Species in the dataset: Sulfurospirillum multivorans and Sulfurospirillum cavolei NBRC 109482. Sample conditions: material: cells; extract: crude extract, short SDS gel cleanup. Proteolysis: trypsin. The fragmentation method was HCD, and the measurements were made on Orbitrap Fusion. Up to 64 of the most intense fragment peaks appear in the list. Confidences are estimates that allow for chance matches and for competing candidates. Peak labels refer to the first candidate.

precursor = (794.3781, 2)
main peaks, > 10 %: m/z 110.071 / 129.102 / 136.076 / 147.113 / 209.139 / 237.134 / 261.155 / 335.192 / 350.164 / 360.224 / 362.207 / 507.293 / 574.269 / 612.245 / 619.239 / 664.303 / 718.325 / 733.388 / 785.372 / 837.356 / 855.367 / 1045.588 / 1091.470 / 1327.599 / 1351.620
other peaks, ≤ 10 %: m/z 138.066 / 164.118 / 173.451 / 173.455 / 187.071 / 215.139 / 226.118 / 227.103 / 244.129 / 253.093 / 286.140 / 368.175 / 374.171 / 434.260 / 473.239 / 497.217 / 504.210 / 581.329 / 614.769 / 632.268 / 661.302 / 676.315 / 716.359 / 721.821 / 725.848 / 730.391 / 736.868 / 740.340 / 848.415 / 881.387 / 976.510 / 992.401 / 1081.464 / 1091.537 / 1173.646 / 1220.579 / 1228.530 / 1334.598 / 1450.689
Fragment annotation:
H immonium 110.071
y1-H2O 129.102
y1 147.113
a2 209.139
internal PE 227.103
b2 237.134
y2-NH3 244.129
y2 261.155
b3-H2O 350.164
y3 360.224
b3 368.175
internal PEF 374.171
internal PEFV 473.239
b4 497.217
internal MEDK 504.210
y4 507.293
b5 612.245
b10++ 614.769
b11++ 664.303
y11++ 676.315
y6-NH3 716.359
y12++ 725.848
y6 733.388
b6 740.340
prec-H2O++ 785.372
b7-H2O 837.356
y7 848.415
b7 855.367
y8 976.510
b9 1081.464
y9 1091.537
y10 1220.579
b10 1228.530
b11 1327.599
y11-NH3 1334.598
y11 1351.620
y12 1450.689
Candidates, best first: {"HVMEDKDPEFVNK": 0.99}
Mods: none; Chemical formula: C69H106N18O23S; Intensity explained: 75%; Cleavages seen: 11 of 12; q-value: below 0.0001; Source protein: 3-isopropylmalate dehydratase small subunit (leuD2, A0AA86E078); Location: 37-49; Neutral mass: 1586.742 Da; Order taken from the database: P8-E9
Apparently also in the isolation window: GGGGGGYGSGGSSYGSGGGSYGSGGGGGGGR/3 at m/z 795.32, with y8 574.269, y9 661.302, y10 718.325, y11 881.387